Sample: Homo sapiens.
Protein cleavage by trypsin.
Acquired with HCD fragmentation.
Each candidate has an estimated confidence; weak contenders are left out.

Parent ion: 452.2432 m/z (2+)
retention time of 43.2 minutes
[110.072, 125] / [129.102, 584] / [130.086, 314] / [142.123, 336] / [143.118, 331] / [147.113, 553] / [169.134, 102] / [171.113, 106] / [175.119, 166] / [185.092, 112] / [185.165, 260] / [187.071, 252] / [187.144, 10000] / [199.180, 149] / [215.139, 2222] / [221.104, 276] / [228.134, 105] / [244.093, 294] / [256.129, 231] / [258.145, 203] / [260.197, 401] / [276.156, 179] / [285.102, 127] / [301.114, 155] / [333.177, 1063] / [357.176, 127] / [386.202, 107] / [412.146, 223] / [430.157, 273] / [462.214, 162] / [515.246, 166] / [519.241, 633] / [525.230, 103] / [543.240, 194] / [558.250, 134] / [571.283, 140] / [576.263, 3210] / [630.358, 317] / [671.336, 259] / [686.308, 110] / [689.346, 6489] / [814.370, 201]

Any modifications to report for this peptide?
No, none.

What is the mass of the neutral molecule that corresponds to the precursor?
902.472 Da, calculated as (m/z − 1.00728) × 2.

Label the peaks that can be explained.
147.11	y1 +K
276.16	y2 +E
333.18	y3 +G
519.24	y5 +GE
576.26	y6 +G
689.35	y7 +I
215.14	b2 +TI
129.10	y1-H2O
130.09	y1-NH3
258.15	y2-H2O
558.25	y6-H2O
671.34	y7-H2O
187.14	a2
143.12	int(IG-CO)
171.11	int(IG)
187.07	int(GE)
228.13	int(IGG)
244.09	int(GGE)
301.11	int(GGEG)
357.18	int(IGGE)

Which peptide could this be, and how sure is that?
TIIGGEGEK - 0.98